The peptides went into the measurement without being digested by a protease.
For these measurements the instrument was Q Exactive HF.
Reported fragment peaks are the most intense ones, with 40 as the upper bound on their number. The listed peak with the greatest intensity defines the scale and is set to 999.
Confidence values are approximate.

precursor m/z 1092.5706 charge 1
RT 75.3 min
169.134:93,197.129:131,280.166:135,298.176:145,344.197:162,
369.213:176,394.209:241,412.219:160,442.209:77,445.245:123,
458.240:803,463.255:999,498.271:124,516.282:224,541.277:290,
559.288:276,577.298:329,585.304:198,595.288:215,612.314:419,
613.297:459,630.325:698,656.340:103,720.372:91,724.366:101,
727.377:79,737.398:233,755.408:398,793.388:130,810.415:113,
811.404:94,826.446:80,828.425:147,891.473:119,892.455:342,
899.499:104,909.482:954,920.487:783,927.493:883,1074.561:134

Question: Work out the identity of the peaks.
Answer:
463.255	y4
577.298	y5
724.366	y6
920.487	y8
369.213	b4
516.282	b5
630.325	b6
727.377	b7
828.425	b8
927.493	b9
445.245	y4-H2O
559.288	y5-H2O
498.271	b5-H2O
612.314	b6-H2O
613.297	b6-NH3
810.415	b8-H2O
811.404	b8-NH3
909.482	b9-H2O
899.499	a9
1074.561	prec-H2O
169.134	internal PV-CO
197.129	internal PV
280.166	internal TPV-H2O
298.176	internal TPV
344.197	internal PVF
412.219	internal NPTV
458.240	internal PVFN
656.340	internal PVFNPT

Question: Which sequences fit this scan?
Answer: ATPVFNPTVF
Reliability: 0.99
Competing matches: none found

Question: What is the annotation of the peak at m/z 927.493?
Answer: m/z 927.493: b9, the first 9 residues (ATPVFNPTV), charge 1+.

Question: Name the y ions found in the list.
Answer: y4, y5, y6 and y8.

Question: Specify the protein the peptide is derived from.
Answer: Muscleblind-like protein 3 (MBNL3, Q9NUK0, Homo sapiens), residues 279 to 288.